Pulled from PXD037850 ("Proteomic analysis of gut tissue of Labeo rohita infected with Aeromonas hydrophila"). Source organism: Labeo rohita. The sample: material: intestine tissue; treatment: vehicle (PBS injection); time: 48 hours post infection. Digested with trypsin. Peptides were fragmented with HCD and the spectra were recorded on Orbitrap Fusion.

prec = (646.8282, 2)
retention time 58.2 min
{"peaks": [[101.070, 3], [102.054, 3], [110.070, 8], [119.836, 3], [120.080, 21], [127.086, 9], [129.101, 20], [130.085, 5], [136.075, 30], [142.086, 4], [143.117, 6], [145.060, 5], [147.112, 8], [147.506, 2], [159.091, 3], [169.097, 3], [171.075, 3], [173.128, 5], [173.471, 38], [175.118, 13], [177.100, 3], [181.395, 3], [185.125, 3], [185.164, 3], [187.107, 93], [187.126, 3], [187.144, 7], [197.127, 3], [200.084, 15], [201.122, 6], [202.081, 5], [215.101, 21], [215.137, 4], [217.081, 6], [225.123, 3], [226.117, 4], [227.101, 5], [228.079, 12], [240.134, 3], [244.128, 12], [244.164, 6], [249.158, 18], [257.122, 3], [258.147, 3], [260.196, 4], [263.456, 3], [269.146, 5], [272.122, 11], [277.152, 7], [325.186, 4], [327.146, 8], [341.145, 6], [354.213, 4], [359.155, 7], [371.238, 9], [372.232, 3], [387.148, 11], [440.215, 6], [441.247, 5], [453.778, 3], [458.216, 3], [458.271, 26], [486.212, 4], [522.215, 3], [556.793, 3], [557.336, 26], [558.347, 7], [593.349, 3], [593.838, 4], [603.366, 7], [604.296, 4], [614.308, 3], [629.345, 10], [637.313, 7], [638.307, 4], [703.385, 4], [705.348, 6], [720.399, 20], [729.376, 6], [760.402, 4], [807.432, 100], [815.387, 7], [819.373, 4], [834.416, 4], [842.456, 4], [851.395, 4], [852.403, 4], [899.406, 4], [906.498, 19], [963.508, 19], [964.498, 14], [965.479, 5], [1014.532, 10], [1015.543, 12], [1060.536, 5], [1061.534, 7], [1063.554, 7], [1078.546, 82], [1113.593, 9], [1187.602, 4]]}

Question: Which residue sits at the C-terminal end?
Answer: Arginine [R].

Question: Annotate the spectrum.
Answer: 136.075 -> imm Y; 175.118 -> y_1; 187.107 -> a_2; 197.127 -> internal PV; 215.101 -> b_2; 226.117 -> internal GVS-H2O; 244.128 -> internal GVS; 272.122 -> internal VN[+0.9840]G; 354.213 -> y_3-NH3; 359.155 -> a_4; 371.238 -> y_3; 387.148 -> b_4; 441.247 -> y_4-NH3; 458.271 -> y_4; 486.212 -> b_5; 557.336 -> y_5; 638.307 -> precursor-NH3++; 720.399 -> y_6; 807.432 -> y_7; 906.498 -> y_8; 1060.536 -> y_10-H2O; 1078.546 -> y_10

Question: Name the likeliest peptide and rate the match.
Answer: {"DVN[+0.9840]GVSYVSPVR": 0.95}

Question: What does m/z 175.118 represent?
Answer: Ion: y_1. m/z: 175.118. Corresponds to the last residue (R), charge 1+.